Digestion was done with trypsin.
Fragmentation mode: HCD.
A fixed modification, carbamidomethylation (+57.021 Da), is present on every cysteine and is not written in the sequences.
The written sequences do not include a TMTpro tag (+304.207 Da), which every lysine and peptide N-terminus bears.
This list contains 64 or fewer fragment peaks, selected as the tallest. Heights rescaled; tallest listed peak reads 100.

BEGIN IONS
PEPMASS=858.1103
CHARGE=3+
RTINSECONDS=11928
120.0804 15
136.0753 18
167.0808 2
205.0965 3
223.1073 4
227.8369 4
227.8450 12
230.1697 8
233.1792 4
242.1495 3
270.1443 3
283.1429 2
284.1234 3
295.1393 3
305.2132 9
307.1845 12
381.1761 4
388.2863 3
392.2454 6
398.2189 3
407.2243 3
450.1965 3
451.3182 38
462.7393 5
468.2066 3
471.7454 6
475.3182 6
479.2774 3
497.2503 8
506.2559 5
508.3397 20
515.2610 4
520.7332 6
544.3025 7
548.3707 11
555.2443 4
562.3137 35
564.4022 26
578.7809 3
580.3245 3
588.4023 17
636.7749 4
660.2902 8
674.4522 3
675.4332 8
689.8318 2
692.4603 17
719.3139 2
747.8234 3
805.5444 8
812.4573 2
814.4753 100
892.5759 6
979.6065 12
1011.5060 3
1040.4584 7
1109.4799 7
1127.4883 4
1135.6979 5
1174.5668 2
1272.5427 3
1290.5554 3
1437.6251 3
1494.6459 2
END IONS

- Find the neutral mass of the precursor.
  Using (m/z − 1.00728) × 3, the mass is 2571.309 Da.

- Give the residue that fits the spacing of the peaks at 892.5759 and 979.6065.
  The gap is 87.0306, which matches serine (S), residue mass 87.0320.

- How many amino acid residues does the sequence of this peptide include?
  Peptide length = 18 residues.

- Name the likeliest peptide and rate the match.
  SST[Phospho]PPGESYFGVSSLQLK, high

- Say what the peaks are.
  * 120.08 = imm. F
* 136.08 = imm. Y
* 205.10 = internal FG
* 242.15 = internal LQ
* 284.12 = internal PGE
* 305.21 = cleaved tag
* 381.18 = internal PPGE
* 392.25 = b1+
* 451.32 = y1+
* 468.21 = internal PPGES
* 479.28 = b2+
* 562.31 = b3-H3PO4+
* 564.40 = y2+
* 660.29 = b3+
* 674.45 = y3-H2O+
* 675.43 = y3-NH3+
* 692.46 = y3+
* 805.54 = y4+
* 892.58 = y5+
* 979.61 = y6+
* 1040.46 = b7+
* 1109.48 = b8-H2O+
* 1127.49 = b8+
* 1135.70 = y8+
* 1272.54 = b9-H2O+
* 1290.56 = b9+
* 1437.63 = b10+
* 1494.65 = b11+

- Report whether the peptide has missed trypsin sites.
  None present.